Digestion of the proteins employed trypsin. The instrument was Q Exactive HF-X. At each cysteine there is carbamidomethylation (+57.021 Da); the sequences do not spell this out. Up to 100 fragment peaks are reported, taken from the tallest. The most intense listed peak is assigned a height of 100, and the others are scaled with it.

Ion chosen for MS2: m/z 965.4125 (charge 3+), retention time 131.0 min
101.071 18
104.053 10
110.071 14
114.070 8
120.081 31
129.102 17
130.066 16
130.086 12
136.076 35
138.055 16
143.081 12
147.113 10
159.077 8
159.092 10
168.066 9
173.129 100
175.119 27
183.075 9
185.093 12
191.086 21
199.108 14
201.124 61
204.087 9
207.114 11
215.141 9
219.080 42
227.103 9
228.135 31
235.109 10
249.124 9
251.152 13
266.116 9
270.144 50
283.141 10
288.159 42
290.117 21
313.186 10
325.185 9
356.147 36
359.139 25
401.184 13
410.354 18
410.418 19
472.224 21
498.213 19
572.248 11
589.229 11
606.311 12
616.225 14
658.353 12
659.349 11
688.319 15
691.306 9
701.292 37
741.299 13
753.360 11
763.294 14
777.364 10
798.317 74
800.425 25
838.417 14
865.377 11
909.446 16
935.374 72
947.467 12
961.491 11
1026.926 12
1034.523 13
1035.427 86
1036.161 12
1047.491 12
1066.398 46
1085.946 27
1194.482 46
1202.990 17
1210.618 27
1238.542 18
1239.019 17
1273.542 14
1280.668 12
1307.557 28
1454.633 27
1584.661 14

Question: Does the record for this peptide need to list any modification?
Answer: No modification to report.

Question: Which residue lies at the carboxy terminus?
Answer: Residue: arginine (R).

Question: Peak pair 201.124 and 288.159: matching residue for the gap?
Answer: Spacing 87.035 -> serine (S), residue mass 87.032.

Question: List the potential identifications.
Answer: SISMASFTPEEMEFLQMHGNEYCR
Confidence: confident, 99%
Runners-up: none

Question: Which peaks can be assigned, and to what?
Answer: 101.071 Q immonium | 104.053 M immonium | 110.071 H immonium | 120.081 F immonium | 136.076 Y immonium | 159.077 int. AS | 173.129 a2+ | 175.119 y1+ | 191.086 int. SM-CO | 199.108 int. TP | 201.124 b2+ | 207.114 int. SF-CO | 219.080 int. SM | 227.103 int. PE | 235.109 int. SF | 249.124 int. FT | 270.144 b3-H2O+ | 288.159 b3+ | 290.117 int. SMA | 356.147 int. PEE | 401.184 b4-H2O+ | 472.224 b5-H2O+ | 498.213 y3+ | 589.229 y9-NH3++ | 616.225 int. PEEME | 741.299 y5+ | 763.294 int. PEEMEF | 798.317 y6+ | 935.374 y7+ | 1026.926 y16-NH3++ | 1035.427 y16++ | 1066.398 y8+ | 1085.946 y17++ | 1194.482 y9+ | 1202.990 y19++ | 1238.542 y20++ | 1307.557 y10+ | 1454.633 y11+

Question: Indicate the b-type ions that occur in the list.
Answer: b2 and b3.

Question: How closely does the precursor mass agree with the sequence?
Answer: Referenced to the computed m/z of 965.4133, the error is -0.8 ppm.

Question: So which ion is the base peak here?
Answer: The ion observed at m/z 173.129 is a2+. It represents the first 2 residues (SI), charge 1+, minus CO.

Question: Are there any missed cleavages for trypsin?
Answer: Missed sites: 0.